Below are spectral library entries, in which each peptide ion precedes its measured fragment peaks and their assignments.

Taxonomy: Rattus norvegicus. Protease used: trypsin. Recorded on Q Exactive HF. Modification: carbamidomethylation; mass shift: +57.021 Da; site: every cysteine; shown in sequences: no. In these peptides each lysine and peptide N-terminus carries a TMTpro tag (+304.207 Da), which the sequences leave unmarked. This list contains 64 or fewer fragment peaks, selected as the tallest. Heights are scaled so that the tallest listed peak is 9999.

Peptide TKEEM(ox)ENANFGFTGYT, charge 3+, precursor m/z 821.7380
136.076=9999 "Imm-Y"
1671.849=9687 "b(9)"
120.081=7441 "Imm-F"
1557.807=6376 "b(8)"
1875.938=5292 "b(11)"
1818.915=5283 "b(10)"
1607.850=4658 "b(9)-CH4SO"
1486.769=4453 "b(7)"
1642.966=3044
1858.914=2851 "b(11)-NH3"
1811.941=2815 "b(11)-CH4SO"
1372.728=2624 "b(6)"
1243.684=2573 "b(5)"
1623.828=2467
1096.649=2434 "b(4)"
1493.810=2430 "b(8)-CH4SO"
1754.919=2417 "b(10)-CH4SO"
1654.828=2174 "b(9)-NH3"
1422.773=2154 "b(7)-CH4SO"
322.140=2009 "y(3)-H2O"
1321.707=1993
831.489=1814
1552.791=1810
193.097=1706
1790.922=1658 "a(10)"
1578.851=1449
1643.854=1431 "a(9)"
1529.815=1383 "a(8)"
1794.916=1369
1770.898=1362
967.606=1356 "b(3)"
1392.762=1297
726.324=1097
283.129=1092 "y(2)"
265.118=1083 "y(2)-H2O"
1524.796=1080
1742.900=1080
1461.782=1078
1726.925=990
1995.014=970 "a(12)"
1308.729=898 "b(6)-CH4SO"
288.134=895
1590.832=825
1532.820=806
1917.931=798
451.320=762
839.408=730
1773.901=719
2023.010=699 "b(12)"
734.438=697
323.225=669
1539.795=662 "b(8)-H2O"
230.170=657
1931.015=653
1458.776=643 "a(7)"
1800.896=642 "b(10)-H2O"
838.564=627 "b(2)"
448.233=606
1977.993=584
177.102=563
1913.991=559
1179.687=557 "b(5)-CH4SO"
1626.832=541
2106.038=530 "b(13)-H2O"
Confidence in the match: 0.99

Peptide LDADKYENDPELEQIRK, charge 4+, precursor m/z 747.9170
2987.642=9999
2831.519=9418
1316.785=6572 "y(8)"
2676.401=4043
2827.506=3859
1672.867=3342 "b(9)"
2666.371=2427
1160.663=1997
522.303=1819
1516.745=1636
2814.498=1301
2658.377=1133
2174.173=1059
1156.650=963
2019.054=958
2269.260=756
1511.730=666
2155.151=663
2456.328=614 "y(15)"
230.170=608
2114.142=605
533.325=604 "b(2)"
2300.206=583
1090.690=574 "y(6)"
2809.484=552
2649.350=543
2758.477=532
1718.854=528
1898.960=516 "b(11)"
2704.399=511
2555.337=506
1583.857=504
2603.362=400
848.563=396 "y(4)"
1048.664=394
2399.217=386
451.320=386 "y(1)"
305.214=377 "tag ion"
2755.450=371
2695.369=367
1443.797=353 "b(7)"
1151.688=346 "b(5)"
2570.351=341
2969.623=330
737.516=327
1545.854=284 "y(10)"
2683.435=281
388.288=280
2109.126=280
954.497=279
591.324=257
418.298=257 "b(1)"
1313.754=254
2295.188=251
2855.502=250
884.484=248
1557.839=236 "b(8)"
233.180=233
1654.856=233 "b(9)-H2O"
2415.232=228
1437.662=226
2858.510=223
2595.336=220
2528.312=218
Confidence in the match: 0.99

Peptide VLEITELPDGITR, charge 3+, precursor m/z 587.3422
658.352=9999 "y(6)"
646.409=9047 "b(3)"
446.272=3789 "y(4)"
842.530=2807 "b(5)-H2O"
759.493=2536 "b(4)"
517.367=2534 "b(2)"
404.283=2102 "b(1)"
771.436=1753 "y(7)"
989.584=1467 "b(6)"
860.541=1385 "b(5)"
561.299=1310 "y(5)"
900.478=1257 "y(8)"
1001.526=1246 "y(9)"
175.119=823 "y(1)"
971.574=812 "b(6)-H2O"
197.128=809 "IT-H2O internal"
231.097=757 "TE internal"
270.108=566 "PDG internal"
618.414=529 "a(3)"
213.087=511 "PD internal"
355.197=490
641.324=476 "y(6)-NH3"
513.278=441
259.140=435 "y(2)-NH3"
120.081=421
451.320=419
376.288=386 "a(1)"
1365.786=355
215.139=352 "IT internal"
305.214=343 "tag ion"
203.103=311 "TE-CO internal"
383.192=310 "LPDG internal"
110.071=290
326.171=289 "LPD internal"
308.160=287
731.499=284 "a(4)"
185.092=273 "PD-CO internal"
882.466=247 "y(8)-H2O"
961.590=235 "a(6)"
943.578=230
276.167=222 "y(2)"
640.341=216 "y(6)-H2O"
388.288=176
243.134=175 "LE internal"
645.406=171
158.092=165 "y(1)-NH3"
136.076=163
416.225=158
230.170=157
544.272=150 "y(5)-NH3"
756.364=146
337.187=142
816.510=141
225.123=139 "LE-H2O internal"
619.305=136
1114.610=136 "y(10)"
653.414=120
1236.745=109
824.520=107
754.409=105 "y(7)-NH3"
348.256=104
596.352=101
Confidence in the match: 0.99

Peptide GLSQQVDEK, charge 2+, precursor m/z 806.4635
1611.920=9999 "precursor"
1455.794=8285
1450.779=4245
1031.561=1824
818.469=1703 "b(5)"
580.362=1490 "y(2)"
695.389=1382 "y(3)"
1437.776=1290
451.320=1095 "y(1)"
230.170=1029
917.537=1021 "b(6)"
1612.025=990
1161.605=989 "b(8)"
794.458=919 "y(4)"
562.352=900 "b(3)"
305.214=809 "tag ion"
690.411=806 "b(4)"
1137.608=792 "y(7)"
475.320=787 "b(2)"
362.236=660 "b(1)"
1594.894=568
323.225=568
1433.764=564
922.516=561 "y(5)"
797.458=532 "precursor-H2O++"
1382.755=517
1307.712=513
548.372=501
233.180=402
1379.746=377
388.288=369
447.325=358 "a(2)"
2260.206=348
1064.659=342
1033.554=326 "y(6)-NH3"
138.055=321
1050.575=317 "y(6)"
1179.618=286
1023.520=274
707.435=268
790.477=267 "a(5)"
110.071=217
1250.693=211 "y(8)"
1482.789=206
889.542=206 "a(6)"
662.415=200 "a(4)"
1550.770=195
905.488=188 "y(5)-NH3"
232.177=185
1227.636=179
951.577=171
877.443=171
2255.184=171
672.401=147 "b(4)-H2O"
1015.537=138 "b(7)-NH3"
1133.609=138 "a(8)"
1421.760=137
179.170=137
175.119=128
872.425=123
534.358=123 "a(3)"
173.150=121
1424.769=119
785.390=119
Confidence in the match: 0.99